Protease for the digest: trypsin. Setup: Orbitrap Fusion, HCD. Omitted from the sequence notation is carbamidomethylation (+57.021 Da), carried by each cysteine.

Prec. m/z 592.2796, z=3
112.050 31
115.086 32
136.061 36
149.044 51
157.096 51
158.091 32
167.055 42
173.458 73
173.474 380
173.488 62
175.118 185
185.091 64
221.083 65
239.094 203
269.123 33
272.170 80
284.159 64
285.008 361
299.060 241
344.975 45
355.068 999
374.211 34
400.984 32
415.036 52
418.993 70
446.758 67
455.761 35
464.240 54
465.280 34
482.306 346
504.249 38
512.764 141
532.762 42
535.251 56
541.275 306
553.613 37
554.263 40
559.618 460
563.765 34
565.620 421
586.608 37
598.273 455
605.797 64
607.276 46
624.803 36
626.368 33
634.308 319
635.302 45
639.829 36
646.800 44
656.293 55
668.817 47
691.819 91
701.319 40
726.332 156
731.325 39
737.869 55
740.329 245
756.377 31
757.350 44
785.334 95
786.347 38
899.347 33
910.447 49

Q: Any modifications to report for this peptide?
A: Yes, this peptide carries acetylation on the N-terminus and phosphorylation on S10.

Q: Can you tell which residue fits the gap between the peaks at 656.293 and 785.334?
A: It works out to 129.041, which fits glutamate (E) (residue mass 129.043).

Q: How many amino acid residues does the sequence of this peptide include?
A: Residues: 14.

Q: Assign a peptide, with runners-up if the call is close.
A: (+42.01)-AERQEEQRGS(+79.97)PPLR
Reliability: 0.99
Close rivals: -

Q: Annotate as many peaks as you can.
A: 559.618 is parent-H3PO4+++, 598.273 is b10-H3PO4++, 482.306 is y4, 175.118 is y1, 785.334 is b6, 446.758 is y8-H3PO4++, 535.251 is b8++, 656.293 is b5, 646.800 is b11-H3PO4++, 586.608 is parent-NH3+++, 639.829 is y11-H3PO4++, 563.765 is b9++, 465.280 is y4-NH3, 158.091 is y1-NH3